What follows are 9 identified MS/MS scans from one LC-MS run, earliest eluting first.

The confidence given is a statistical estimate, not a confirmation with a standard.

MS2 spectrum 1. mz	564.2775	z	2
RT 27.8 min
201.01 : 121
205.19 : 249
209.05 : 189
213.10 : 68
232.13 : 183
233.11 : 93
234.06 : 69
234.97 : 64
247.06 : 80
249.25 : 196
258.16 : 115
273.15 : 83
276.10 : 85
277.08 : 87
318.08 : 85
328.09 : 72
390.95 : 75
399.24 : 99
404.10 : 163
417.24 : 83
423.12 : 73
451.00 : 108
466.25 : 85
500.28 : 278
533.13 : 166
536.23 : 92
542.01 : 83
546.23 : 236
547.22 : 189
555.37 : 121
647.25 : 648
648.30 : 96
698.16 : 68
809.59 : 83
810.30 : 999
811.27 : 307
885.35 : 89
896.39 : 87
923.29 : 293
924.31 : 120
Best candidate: GFIYNEQTR 0.99
From protein: ESX secretion system protein YukB (yukB, C0SPA7)
Organism: Bacillus subtilis
Fragment assignments: y2-H2O or y4-H2O(2+) at 258.16, y2 at 276.10, b3 at 318.08, y3 at 404.10, y4 at 533.13, prec-H2O(2+) at 555.37, y5 at 647.25, y5 isotope at 648.30, y6 at 810.30, y6 isotope at 811.27, y7 at 923.29, y7 isotope at 924.31

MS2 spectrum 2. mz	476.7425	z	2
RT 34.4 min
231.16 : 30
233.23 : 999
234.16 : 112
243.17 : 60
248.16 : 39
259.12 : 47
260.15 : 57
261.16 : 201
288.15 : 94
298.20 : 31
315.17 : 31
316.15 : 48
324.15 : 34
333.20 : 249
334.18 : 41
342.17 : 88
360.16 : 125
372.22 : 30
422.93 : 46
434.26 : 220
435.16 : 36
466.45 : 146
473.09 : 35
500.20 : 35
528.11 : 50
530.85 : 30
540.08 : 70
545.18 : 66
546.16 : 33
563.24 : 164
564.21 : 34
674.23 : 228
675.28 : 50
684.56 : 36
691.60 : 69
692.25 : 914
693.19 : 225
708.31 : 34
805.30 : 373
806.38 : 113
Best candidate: FLEETWK 0.99
From protein: Valine--tRNA ligase (valS, Q05873)
Organism: Bacillus subtilis
Fragment assignments: a2 at 233.23, b2-H2O at 243.17, b2 at 261.16, y2-H2O at 315.17, y2-NH3 at 316.15, y2 at 333.20, b3-H2O at 372.22, y3 at 434.26, y3 isotope at 435.16, y4-H2O at 545.18, y4 at 563.24, y4 isotope at 564.21, y5-H2O at 674.23, y5 at 692.25, y5 isotope at 693.19, y6 at 805.30, b6 at 806.38

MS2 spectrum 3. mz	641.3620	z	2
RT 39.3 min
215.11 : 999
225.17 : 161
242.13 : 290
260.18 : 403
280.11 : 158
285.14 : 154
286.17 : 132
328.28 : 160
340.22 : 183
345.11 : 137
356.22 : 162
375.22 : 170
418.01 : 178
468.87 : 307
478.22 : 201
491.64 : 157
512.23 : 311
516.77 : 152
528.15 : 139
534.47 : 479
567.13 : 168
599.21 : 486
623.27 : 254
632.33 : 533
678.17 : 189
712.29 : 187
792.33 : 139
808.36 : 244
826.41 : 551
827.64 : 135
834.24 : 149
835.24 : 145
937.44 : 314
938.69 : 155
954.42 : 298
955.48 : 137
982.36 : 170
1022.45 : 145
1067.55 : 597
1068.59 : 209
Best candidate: TLLQNISHDLK 0.99
From protein: Sensor histidine kinase CssS (cssS, O32193)
Organism: Bacillus subtilis
Fragment assignments: b2 at 215.11, y2-H2O at 242.13, y2 at 260.18, b3 at 328.28, y3 at 375.22, y8-H2O(2+) at 468.87, y8(2+) at 478.22, y4 at 512.23, y9(2+) at 534.47, y5 at 599.21, prec-H2O(2+) at 632.33, y6 at 712.29, y7-H2O at 808.36, y7 at 826.41, y8-NH3 at 937.44, y8 at 954.42, y8 isotope at 955.48, b9 at 1022.45, y9 at 1067.55, y9 isotope at 1068.59

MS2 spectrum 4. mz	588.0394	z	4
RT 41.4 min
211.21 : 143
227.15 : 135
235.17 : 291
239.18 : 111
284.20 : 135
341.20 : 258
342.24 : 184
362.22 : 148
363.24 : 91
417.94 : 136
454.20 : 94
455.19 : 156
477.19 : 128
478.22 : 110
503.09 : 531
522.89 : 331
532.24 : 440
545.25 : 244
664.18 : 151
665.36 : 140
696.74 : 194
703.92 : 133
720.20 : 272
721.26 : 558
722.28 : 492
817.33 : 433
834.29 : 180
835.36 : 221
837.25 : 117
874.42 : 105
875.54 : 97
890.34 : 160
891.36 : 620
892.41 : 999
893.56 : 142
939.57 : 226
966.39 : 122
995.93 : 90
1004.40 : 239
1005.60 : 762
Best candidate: YVPIEDPEAFREQHLAFC(cam)K 0.90
From protein: tRNA uridine(34) hydroxylase (trhO, O31457)
Organism: Bacillus subtilis
Fragment assignments: a2 at 235.17, y3 at 454.20, b4-H2O at 455.19, y13(3+) at 545.25, y16(3+) at 664.18, y17(3+) at 696.74, y11(2+) at 703.92, y13(2+) at 817.33, y14(2+) at 874.42, y16(2+) at 995.93

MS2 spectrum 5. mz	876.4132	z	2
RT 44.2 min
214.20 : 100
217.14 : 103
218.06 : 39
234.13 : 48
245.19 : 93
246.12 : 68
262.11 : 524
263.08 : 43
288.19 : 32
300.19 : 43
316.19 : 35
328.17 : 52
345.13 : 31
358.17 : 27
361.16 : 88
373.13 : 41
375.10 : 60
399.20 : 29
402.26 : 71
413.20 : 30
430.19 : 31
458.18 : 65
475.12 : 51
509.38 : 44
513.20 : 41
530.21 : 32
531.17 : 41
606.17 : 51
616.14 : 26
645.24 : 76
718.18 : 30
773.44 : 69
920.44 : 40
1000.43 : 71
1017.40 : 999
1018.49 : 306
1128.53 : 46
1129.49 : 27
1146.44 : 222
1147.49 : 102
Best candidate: FNVNMEPFQNENIR 0.99
From protein: Dipeptide-binding protein DppE (dppE, P26906)
Organism: Bacillus subtilis
Fragment assignments: a2 at 234.13, b2-NH3 at 245.19, b2 at 262.11, y2 at 288.19, b3 at 361.16, y3 at 402.26, b4-NH3 at 458.18, b4 at 475.12, y8(2+) at 509.38, y4-H2O at 513.20, y4 at 531.17, b5 at 606.17, y5 at 645.24, b6-NH3 at 718.18, y6 at 773.44, y7 at 920.44, y8-NH3 at 1000.43, y8 at 1017.40, y8 isotope at 1018.49, y9-H2O at 1128.53, y9 at 1146.44, y9 isotope at 1147.49

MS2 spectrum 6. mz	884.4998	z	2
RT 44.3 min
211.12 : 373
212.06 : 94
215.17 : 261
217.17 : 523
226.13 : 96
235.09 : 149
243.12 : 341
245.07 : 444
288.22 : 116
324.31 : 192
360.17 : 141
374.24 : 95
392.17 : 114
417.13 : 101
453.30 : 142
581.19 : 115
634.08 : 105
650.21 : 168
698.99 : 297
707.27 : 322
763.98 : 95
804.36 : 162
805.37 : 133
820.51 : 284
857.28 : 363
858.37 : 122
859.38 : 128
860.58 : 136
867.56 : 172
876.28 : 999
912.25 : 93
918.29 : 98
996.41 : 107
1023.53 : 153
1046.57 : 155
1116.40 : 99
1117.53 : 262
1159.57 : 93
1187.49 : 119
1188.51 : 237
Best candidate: EIIPHRYPFLLVDR 0.90
From protein: 3-hydroxyacyl-[acyl-carrier-protein] dehydratase FabZ (fabZ, P94584)
Organism: Bacillus subtilis
Fragment assignments: a2 at 215.17, b2 at 243.12, b4 at 453.30, b10(2+) at 634.08, y11(2+) at 707.27, y7 at 859.38, prec-NH3(2+) at 876.28

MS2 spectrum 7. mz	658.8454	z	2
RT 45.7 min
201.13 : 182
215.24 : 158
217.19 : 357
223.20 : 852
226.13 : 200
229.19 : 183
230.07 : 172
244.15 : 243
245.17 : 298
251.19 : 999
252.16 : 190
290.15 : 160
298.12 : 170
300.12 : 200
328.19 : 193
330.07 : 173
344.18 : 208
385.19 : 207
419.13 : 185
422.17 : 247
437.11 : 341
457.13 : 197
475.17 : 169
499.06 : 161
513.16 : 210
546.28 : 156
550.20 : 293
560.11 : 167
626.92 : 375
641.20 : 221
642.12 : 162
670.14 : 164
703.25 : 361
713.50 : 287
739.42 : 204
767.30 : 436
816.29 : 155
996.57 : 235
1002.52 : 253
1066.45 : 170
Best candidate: HLWLPFTQM(ox)K 0.99
From protein: L-Lysine--8-amino-7-oxononanoate transaminase (bioK, P53555)
Organism: Bacillus subtilis
Fragment assignments: a2 at 223.20, b2 at 251.19, b3-H2O at 419.13, y3 at 422.17, b3 at 437.11, b4 at 550.20, y5 at 670.14, y6 at 767.30, y8 at 1066.45

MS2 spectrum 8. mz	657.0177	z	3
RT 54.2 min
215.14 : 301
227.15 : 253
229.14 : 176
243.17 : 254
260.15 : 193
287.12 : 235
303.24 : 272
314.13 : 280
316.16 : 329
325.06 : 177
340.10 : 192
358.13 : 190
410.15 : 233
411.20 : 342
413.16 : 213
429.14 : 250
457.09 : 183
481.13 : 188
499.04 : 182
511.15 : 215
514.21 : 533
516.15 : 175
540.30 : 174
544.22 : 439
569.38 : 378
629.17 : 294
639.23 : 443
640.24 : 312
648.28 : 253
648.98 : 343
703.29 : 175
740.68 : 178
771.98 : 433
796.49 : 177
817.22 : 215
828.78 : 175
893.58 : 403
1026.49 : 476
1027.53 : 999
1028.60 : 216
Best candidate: ALEIDEM(ox)LEGHLTQLLK 0.90
From protein: Probable cytosol aminopeptidase (pepA, O32106)
Organism: Bacillus subtilis
Fragment assignments: y2-NH3 at 243.17, y2 at 260.15, b3 at 314.13, y13(2+) at 771.98, y14(2+) at 828.78

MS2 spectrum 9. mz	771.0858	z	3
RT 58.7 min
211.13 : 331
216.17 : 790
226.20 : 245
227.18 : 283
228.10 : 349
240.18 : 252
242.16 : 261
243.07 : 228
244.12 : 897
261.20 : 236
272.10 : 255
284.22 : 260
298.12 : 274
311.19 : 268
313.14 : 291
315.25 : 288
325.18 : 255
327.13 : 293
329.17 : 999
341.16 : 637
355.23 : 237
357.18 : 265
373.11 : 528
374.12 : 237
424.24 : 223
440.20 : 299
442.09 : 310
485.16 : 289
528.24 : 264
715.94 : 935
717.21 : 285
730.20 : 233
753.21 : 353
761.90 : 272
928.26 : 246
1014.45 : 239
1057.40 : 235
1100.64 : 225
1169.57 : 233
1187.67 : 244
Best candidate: AIVGVSQLLPLYESMHESLPK 0.90
From protein: Long-chain-fatty-acid--CoA ligase (lcfB, O07610)
Organism: Bacillus subtilis
Fragment assignments: y2-H2O at 226.20, y2-NH3 at 227.18, y2 at 244.12, b3 at 284.22, a4 at 313.14, b4 at 341.16, y3 at 357.18, b5 at 440.20, y12(2+) at 715.94, y8 at 928.26, y18(2+) at 1014.45, y9 at 1057.40

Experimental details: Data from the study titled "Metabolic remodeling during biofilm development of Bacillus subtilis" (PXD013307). The biological source of the sample is Bacillus subtilis subsp. subtilis NCIB 3610 = ATCC 6051 = DSM 10. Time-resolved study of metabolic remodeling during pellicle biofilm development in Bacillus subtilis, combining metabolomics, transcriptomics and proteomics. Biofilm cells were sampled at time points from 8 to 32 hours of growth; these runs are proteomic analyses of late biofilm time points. Sample details: strain: NCIB 3610; material: pellicle biofilm cells; time: 28 h. The peptides result from digestion with trypsin. Fragmentation = HCD. The fragment scans are low resolution (about ±0.5 m/z).